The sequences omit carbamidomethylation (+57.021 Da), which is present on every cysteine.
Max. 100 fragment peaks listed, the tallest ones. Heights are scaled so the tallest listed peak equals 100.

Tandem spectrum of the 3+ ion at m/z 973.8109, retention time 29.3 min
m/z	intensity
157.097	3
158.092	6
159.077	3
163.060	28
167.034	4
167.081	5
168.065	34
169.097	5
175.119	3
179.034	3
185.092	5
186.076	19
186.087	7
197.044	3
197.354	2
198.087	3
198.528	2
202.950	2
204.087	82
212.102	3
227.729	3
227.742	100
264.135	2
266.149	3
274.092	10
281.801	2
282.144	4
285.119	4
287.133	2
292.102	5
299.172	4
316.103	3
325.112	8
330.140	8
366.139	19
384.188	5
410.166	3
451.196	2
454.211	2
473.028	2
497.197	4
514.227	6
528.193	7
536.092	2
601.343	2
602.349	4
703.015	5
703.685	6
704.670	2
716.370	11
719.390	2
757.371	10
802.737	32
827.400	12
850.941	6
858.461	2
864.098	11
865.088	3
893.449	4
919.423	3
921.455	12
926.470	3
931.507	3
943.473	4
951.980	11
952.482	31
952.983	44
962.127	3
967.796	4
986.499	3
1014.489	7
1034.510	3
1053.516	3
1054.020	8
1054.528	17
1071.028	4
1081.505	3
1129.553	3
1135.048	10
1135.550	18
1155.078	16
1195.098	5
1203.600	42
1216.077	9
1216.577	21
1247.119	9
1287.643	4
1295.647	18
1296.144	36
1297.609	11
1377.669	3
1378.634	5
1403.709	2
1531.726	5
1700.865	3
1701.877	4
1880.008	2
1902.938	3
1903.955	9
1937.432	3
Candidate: ASGNPSPPALGEGPRPGPPPCVPSGGGAPER [90%]
Theoretical neutral mass: 2918.4093 Da
Precursor error: +0.5 ppm
Explained intensity: 31%
Backbone bonds with an ion: 14 of 30
Measured neutral mass: 2918.411 Da
Residues whose order the peaks leave open: A1-S2, G3-N4, P8-A9, G11-E12, P14-R15, P16-G17, P18-C21, P23-E30
Marked peaks:
175.119	y1
827.400	y9
926.470	y10
1377.669	y14
1531.726	y16
921.455	y19++
1014.489	y21++
1071.028	y22++
1155.078	y24++
1203.600	y25++
1247.119	y26++
1295.647	y27++
159.077	b2
330.140	b4
514.227	b6
1135.550	b13
158.092	y1-NH3
287.133	y2-NH3
384.188	y3-NH3
757.371	y16-H2O++
1195.098	y25-NH3++
198.087	b3-H2O
410.166	b5-NH3
497.197	b6-NH3
1216.077	b27-NH3++
967.796	parent-H2O+++
186.087	internal-GGA
264.135	internal-PSP-H2O
266.149	internal-PPA
282.144	internal-PSP
454.211	internal-PPCV
1216.577	b27-NH3++ iso1
1296.144	y27++ iso1

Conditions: The proteins had been digested by trypsin. Frag. method: HCD.